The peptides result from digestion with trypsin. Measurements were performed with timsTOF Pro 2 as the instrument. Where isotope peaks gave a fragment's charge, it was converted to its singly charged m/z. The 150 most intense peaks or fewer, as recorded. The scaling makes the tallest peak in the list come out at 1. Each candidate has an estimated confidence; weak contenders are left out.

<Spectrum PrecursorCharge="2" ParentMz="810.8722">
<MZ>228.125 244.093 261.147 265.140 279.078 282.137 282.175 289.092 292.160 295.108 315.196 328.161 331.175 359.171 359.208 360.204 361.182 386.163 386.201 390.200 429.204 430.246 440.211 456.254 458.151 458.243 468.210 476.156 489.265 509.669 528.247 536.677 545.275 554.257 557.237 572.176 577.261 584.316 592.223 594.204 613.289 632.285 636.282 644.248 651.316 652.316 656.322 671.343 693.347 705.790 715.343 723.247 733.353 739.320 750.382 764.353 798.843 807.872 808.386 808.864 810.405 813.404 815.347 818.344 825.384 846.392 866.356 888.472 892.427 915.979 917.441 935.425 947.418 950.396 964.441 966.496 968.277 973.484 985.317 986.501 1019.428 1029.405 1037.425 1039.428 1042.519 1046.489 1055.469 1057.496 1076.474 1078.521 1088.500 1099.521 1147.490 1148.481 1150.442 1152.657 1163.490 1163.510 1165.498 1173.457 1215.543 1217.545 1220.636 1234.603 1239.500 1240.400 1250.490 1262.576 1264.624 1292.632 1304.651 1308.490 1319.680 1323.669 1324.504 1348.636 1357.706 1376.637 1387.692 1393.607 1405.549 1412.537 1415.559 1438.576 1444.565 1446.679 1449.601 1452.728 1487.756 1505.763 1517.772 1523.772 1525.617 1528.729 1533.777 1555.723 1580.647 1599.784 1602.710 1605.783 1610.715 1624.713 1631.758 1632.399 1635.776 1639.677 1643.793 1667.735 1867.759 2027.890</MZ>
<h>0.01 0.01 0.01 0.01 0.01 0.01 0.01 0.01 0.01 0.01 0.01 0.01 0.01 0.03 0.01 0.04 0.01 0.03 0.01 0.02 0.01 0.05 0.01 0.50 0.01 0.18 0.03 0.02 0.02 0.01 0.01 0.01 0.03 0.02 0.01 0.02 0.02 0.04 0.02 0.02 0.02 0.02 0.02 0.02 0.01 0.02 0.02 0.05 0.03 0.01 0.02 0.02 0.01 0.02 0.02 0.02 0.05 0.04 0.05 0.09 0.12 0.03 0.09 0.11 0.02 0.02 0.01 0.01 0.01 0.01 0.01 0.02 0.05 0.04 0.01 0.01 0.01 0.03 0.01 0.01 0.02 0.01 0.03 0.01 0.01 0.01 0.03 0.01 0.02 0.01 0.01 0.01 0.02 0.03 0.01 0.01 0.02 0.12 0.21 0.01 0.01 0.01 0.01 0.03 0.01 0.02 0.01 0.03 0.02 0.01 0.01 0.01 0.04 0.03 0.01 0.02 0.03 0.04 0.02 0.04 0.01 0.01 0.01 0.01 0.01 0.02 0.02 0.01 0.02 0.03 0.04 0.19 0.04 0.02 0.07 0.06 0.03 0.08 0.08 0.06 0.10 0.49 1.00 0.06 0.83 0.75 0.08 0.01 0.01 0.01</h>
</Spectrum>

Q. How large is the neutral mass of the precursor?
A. 1619.730 Da. Working: subtract the proton mass 1.00728 from the m/z, then multiply by 2.

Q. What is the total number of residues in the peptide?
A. 15 residues in total.

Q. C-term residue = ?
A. That is arginine (R).

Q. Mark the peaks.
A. y3 +PSR 359.208 | y4 +P 456.254 | y5 +Q 584.316 | y6 +S 671.343 | y8 +M(+15.99)E 947.418 | y9 +E 1076.474 | y10 +S 1163.510 | y11 +V 1262.576 | y12 +M 1393.607 | b4 359.171 | b5 +V 458.243 | b6 +S 545.275 | b9 +EM(+15.99)E 950.396 | b10 +S 1037.425 | b11 +Q 1165.498 | b10-18 1019.428 | b11-18 1147.490 | b11-17 1148.481 | a5 430.246

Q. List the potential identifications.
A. GGLMVSEM(+15.99)ESQPPSR, firm

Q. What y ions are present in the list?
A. y3, y4, y5, y6, y8, y9, y10, y11 and y12.